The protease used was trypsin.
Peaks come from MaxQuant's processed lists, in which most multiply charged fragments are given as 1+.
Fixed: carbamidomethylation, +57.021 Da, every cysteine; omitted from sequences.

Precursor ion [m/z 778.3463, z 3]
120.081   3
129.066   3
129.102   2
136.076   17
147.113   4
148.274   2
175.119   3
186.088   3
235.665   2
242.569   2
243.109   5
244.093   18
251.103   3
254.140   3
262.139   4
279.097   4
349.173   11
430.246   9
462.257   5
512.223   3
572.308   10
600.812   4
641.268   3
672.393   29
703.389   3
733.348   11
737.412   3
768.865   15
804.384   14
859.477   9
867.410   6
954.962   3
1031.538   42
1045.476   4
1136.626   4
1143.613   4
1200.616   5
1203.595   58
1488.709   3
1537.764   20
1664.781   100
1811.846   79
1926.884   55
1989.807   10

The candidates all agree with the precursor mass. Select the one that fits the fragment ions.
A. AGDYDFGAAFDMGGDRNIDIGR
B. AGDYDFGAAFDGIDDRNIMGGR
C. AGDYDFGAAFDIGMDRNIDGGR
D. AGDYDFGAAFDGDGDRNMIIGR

Candidate D: AGDYDFGAAFDGDGDRNMIIGR.

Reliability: near certain
Peak annotations:
  120.081 immonium F
  129.066 b2
  136.076 immonium Y
  175.119 y1
  244.093 b3
  251.103 internal DY-CO
  279.097 internal DY
  430.246 y7²⁺
  703.389 y6
  733.348 y13²⁺
  768.865 y14²⁺
  804.384 y15²⁺
  1031.538 y9
  1045.476 y19²⁺
  1203.595 y11
  1664.781 y16
  1811.846 y17
  1926.884 y18